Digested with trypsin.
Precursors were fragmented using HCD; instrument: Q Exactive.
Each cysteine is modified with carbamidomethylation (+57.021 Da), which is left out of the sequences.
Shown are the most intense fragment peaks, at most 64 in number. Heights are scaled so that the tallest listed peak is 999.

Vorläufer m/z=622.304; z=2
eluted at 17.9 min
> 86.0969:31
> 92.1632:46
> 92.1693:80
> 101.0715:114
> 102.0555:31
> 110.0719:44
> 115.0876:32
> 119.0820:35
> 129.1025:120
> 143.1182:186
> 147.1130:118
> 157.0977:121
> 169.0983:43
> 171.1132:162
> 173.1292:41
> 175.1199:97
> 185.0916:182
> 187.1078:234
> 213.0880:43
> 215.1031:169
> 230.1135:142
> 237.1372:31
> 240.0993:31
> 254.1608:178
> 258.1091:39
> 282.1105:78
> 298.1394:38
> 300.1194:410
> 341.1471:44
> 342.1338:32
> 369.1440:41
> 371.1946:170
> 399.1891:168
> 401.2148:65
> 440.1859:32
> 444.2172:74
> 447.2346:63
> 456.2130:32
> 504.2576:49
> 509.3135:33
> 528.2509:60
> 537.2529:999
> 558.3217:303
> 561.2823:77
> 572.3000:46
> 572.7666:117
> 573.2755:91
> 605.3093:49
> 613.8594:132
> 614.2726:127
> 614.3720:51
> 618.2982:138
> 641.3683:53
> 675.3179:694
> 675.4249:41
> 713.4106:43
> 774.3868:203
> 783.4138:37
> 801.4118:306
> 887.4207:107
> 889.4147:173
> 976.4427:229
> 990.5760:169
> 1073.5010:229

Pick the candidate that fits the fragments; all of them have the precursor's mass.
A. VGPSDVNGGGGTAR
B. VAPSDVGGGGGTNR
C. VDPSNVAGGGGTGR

Answer: B
Totals of matched b and y ions: 4 for A, 13 for B and 7 for C.

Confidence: high, 99%
Labelled peaks: 129.1025: VG-CO internal | 143.1182: a2 | 157.0977: VG internal | 169.0983: AP internal | 171.1132: b2 | 175.1199: y1 | 185.0916: PS internal | 187.1078: DV-CO internal | 215.1031: DV internal | 282.1105: PSD-H2O internal | 300.1194: PSD internal | 399.1891: PSDV internal | 447.2346: y4 | 456.2130: PSDVG internal | 504.2576: y5 | 528.2509: y12-H2O 2+ | 537.2529: y12 2+ | 561.2823: y6 | 572.7666: y13 2+ | 618.2982: y7 | 675.3179: y8 | 774.3868: y9 | 889.4147: y10 | 976.4427: y11 | 1073.5010: y12